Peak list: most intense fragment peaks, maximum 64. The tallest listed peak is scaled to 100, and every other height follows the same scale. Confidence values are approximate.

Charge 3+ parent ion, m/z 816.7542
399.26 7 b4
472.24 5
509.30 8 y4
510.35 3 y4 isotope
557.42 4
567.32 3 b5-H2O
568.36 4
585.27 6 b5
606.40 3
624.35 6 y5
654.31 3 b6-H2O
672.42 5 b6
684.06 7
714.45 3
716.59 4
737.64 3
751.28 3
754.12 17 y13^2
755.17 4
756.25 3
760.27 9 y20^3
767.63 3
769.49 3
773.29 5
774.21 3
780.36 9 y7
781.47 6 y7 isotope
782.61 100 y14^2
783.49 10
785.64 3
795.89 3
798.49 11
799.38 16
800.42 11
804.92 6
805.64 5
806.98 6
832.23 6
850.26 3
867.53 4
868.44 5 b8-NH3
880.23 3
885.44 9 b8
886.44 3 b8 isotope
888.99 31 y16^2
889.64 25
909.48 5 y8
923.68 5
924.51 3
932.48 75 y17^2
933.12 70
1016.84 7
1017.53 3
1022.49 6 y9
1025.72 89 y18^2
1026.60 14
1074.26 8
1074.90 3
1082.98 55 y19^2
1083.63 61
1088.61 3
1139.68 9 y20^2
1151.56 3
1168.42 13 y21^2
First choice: LGIDWSNVGNQLELEGVDSFKK
ID confidence: secure
Other contenders: n/a
Molecular formula: C109H170N28O36 | Theoretical neutral mass: 2447.2333 Da | Precursor mass error: +3.1 ppm | Explained intensity: 58% | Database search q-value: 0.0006 | From protein: Transaldolase (KIW84_036279, A0A9D5B6T3) | Protein positions: 401-422 | Measured neutral mass: 2447.241 Da | Order taken from the database: N7-V8, N10-E13, G16-V17, S19-K22

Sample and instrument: The sample was prepared from Lathyrus oleraceus. Sample conditions: strain: k-3358 (low responsive); material: root; treatment: Rhizobium leguminosarum bv. viciae RCAM 1026 + arbuscular mycorrhizal fungi; time: 4 weeks growth; medium: non-sterile soil. Proteolysis was carried out with trypsin. Acquired on LTQ Orbitrap with CID. Fragment m/z values are accurate only to about 0.5.